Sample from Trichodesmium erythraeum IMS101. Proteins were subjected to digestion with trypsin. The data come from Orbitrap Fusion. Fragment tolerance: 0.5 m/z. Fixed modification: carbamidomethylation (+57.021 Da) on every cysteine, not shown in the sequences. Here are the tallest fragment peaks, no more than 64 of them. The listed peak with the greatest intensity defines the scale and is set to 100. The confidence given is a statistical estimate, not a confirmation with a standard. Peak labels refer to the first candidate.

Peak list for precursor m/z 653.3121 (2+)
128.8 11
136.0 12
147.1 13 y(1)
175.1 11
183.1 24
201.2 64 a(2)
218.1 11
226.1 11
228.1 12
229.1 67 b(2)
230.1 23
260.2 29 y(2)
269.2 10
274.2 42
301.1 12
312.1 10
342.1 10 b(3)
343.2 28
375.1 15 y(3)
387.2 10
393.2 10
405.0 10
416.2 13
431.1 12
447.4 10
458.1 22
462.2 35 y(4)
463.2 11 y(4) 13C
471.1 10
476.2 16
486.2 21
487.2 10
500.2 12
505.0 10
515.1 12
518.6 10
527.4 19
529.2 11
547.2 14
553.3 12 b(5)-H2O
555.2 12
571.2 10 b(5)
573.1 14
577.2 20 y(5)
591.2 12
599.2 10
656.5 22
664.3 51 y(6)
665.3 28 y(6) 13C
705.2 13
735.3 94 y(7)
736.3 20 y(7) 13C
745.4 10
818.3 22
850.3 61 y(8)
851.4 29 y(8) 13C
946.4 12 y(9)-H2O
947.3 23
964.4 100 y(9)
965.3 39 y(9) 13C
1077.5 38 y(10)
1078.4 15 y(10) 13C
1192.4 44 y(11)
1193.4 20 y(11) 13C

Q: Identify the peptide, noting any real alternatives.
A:
1) IDINDASDSDLK (prob. 99%)

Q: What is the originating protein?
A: Helix-hairpin-helix domain-containing protein (Tery_2786, Q110V7), residues 54 to 65.

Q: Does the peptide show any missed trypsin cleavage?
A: There are none.

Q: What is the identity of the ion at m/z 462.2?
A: Peak at m/z 462.2, assigned y(4): the last 4 residues (SDLK), charge 1+.

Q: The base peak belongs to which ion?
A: The ion y(9) accounts for m/z 964.4: the last 9 residues (NDASDSDLK), charge 1+.